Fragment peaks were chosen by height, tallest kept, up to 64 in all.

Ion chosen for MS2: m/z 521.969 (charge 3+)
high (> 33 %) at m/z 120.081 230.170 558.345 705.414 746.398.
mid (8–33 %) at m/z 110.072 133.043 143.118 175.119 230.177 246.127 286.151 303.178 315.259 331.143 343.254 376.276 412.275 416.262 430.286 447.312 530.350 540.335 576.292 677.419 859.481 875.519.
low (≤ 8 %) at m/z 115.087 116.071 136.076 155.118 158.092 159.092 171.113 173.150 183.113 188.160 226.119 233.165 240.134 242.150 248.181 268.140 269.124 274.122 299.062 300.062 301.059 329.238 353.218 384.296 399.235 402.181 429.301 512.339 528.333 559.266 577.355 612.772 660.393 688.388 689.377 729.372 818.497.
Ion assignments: y1 175.119, y2 303.178, y3 416.262, y4 576.292, y5 689.377, y6 746.398, y7 859.481, b1 343.254, b2 430.286, b3 558.345, b4 705.414, b5 818.497, b6 875.519, y1-NH3 158.092, y2-NH3 286.151, y3-NH3 399.235, y4-NH3 559.266, y6-NH3 729.372, b2-H2O 412.275, b3-H2O 540.335, b4-NH3 688.388, a1 315.259, a3 530.350, a4 677.419, int LG-CO 143.118, int LG 171.113, int IQ 242.150, int IC(+57.02)-CO 246.127, int IC(+57.02) 274.122, int GIC(+57.02) 331.143, int C(+57.02)IQ 402.181, Imm-F 120.081, Imm-C(cam) 133.043, cleaved tag 230.170
Match: (+229.16)-ISQFLGIC(+57.02)IQR [secure]
Elemental formula: C67[13C]4H119N18[15N]O18S
Share of listed intensity explained: 81%
Bonds covered: 10 of 10
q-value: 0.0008
Organism: Homo sapiens
Measured neutral mass: 1562.885 Da

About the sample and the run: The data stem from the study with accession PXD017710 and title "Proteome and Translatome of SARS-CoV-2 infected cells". This one is from Homo sapiens. Sample details: run type: fraction series; material: cells; fraction: 8. Cleaved with trypsin. The instrument in this experiment was Q Exactive HF; ions were fragmented by HCD.